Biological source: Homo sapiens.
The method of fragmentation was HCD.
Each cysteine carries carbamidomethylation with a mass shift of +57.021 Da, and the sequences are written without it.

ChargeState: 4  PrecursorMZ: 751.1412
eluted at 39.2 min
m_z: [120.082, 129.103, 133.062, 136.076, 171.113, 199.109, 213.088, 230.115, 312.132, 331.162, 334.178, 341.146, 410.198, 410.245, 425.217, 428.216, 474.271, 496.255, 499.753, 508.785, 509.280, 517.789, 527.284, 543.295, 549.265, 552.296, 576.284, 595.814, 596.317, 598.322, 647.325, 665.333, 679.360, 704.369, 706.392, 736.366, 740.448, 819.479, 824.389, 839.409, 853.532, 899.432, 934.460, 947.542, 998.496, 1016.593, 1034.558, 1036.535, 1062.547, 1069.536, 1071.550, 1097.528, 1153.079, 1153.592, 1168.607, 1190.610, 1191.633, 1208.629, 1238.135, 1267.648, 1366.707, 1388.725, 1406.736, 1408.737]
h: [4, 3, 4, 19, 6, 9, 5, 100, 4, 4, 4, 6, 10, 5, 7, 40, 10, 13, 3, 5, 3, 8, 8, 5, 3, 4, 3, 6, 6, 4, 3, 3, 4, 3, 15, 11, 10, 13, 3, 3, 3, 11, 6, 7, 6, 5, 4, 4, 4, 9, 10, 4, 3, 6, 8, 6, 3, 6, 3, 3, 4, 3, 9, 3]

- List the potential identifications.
  1. SSHIAPLLQSSSPTPPGPTGSAAYVAVPTPN (confidence 0.99)

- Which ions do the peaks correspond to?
  - y2, 230.115
- y4, 428.216
- imm Y, 136.076
- b7, 706.392
- b8, 819.479
- b5, 496.255
- b9^2, 474.271
- b23^2, 1071.550
- internal-PT, 199.109
- b14, 1406.736
- y5, 527.284
- b10^2, 517.789
- b9, 947.542
- b4, 425.217
- internal-VA, 171.113
- b12-H2O^2+i, 596.317
- b12, 1208.629
- b12-H2O^2, 595.814
- b8^2, 410.245
- y2-NH3, 213.088
- b10-H2O^2, 508.785
- b23-H2O^2, 1062.547
- b3, 312.132
- y3, 331.162
- y6, 598.322
- internal-AYV, 334.178
- b11-H2O^2, 552.296
- b10, 1034.558
- y1, 133.062
- b14-H2O, 1388.725
- b26^2, 1238.135
- y5-H2O, 509.280
- b24^2, 1153.079

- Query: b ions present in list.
  b3, b4, b5, b7, b8, b9, b10, b12, b14, b23, b24 and b26.

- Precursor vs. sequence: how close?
  Calculated m/z: 751.1371; error: +5.5 ppm.

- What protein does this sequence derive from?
  Hairy/enhancer-of-split related with YRPW motif-like protein (HEYL, Q9NQ87), residues 269 to 299.

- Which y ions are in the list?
  y1, y2, y3, y4, y5 and y6.